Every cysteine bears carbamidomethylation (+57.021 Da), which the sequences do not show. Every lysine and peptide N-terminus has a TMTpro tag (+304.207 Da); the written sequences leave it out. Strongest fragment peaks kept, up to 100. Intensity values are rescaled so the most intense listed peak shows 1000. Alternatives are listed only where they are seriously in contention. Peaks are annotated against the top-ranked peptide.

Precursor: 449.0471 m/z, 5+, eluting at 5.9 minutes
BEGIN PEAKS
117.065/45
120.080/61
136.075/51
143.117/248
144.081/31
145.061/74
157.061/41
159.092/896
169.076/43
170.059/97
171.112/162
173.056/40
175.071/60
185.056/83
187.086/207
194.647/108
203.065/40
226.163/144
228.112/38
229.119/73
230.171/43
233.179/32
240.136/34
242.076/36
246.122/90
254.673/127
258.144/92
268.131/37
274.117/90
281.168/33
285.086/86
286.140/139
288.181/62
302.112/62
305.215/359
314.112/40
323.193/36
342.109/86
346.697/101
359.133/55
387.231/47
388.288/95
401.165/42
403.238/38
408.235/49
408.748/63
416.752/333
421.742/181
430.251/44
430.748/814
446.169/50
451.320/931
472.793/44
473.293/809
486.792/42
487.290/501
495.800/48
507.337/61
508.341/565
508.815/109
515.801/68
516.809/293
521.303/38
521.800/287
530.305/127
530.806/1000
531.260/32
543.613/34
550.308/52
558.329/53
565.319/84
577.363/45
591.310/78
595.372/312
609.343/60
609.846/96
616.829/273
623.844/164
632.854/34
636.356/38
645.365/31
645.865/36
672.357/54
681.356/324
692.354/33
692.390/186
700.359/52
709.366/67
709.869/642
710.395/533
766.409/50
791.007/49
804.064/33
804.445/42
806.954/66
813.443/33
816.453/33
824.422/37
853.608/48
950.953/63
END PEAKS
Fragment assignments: {"y1": 451.320, "y1²⁺": 226.163, "y2": 508.341, "y2²⁺": 254.673, "y3": 595.372, "y4": 710.395, "y8²⁺": 591.310, "b2²⁺": 288.181, "b4²⁺": 387.231, "b5²⁺": 430.748, "b6²⁺": 487.290, "b7²⁺": 530.806, "b8²⁺": 623.844, "b9²⁺": 681.356, "b10²⁺": 709.869, "b11²⁺": 766.409, "y3-H2O": 577.363, "y4-H2O": 692.390, "y4-H2O²⁺": 346.697, "y5-H2O²⁺": 403.238, "b2-NH3": 558.329, "b5-H2O²⁺": 421.742, "b7-H2O²⁺": 521.800, "b9-H2O²⁺": 672.357, "SG-CO internal": 117.065, "GL-CO internal": 143.117, "SG internal": 145.061, "GL internal": 171.112, "DG internal": 173.056, "DS-CO internal": 175.071, "DS-H2O internal": 185.056, "DS internal": 203.065, "LD internal": 229.119, "SW-CO internal": 246.122, "PTS-H2O internal": 268.131, "SW internal": 274.117, "PTS internal": 286.140, "WD internal": 302.112, "WDG internal": 359.133, "DGLD internal": 401.165, "SWDG internal": 446.169, "immonium W": 159.092, "cleaved tag": 305.215}
Top hit: NRPTSISWDGLDSGK (confidence 99%)
Modified residues: only the fixed ones
Precursor mass error: -2.5 ppm
Matched intensity: 68%
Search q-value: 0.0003
Protein: Phosphatidylethanolamine-binding protein 1 (PEBP1, P30086)
Organism: Homo sapiens
Observed mass: 2240.199 Da

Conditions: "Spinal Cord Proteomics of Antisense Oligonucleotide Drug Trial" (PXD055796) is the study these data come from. Organism(s): Homo sapiens. Sample conditions: run type: fraction series; material: spinal cord tissue; extract: high-pH reversed-phase peptide fraction; fraction: 87. Protease for the digest: trypsin. The instrument in this experiment was Orbitrap Astral; ions were fragmented by HCD.